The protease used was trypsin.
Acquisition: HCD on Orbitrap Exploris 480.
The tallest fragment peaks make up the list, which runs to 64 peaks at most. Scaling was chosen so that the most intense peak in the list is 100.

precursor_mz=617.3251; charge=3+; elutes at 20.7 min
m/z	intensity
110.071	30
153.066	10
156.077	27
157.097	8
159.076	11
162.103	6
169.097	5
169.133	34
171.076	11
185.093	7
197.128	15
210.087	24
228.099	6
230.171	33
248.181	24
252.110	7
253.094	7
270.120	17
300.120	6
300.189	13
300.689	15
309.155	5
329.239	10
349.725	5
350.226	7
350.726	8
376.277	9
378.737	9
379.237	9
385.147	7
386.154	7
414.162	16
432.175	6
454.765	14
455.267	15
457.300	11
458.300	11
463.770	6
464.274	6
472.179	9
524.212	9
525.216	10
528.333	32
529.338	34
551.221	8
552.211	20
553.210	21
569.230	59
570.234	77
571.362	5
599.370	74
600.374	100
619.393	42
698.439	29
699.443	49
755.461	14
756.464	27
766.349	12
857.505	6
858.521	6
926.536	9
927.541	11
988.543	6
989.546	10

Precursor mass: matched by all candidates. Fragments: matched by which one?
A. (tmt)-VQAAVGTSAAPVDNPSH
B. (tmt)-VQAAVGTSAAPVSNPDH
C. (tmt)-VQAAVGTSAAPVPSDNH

C
Ion matches (b and y): 8 for A, 8 for B and 11 for C.

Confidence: 99%
What each peak is:
110.07 → immonium H
156.08 → y1
230.17 → whole tag
252.11 → y2-H2O
253.09 → y2-NH3
270.12 → y2
300.12 → internal PSD
329.24 → b1
385.15 → y3
414.16 → internal PSDN
457.30 → b2
472.18 → y4
528.33 → b3
551.22 → y5-H2O
569.23 → y5
599.37 → b4
698.44 → b5
755.46 → b6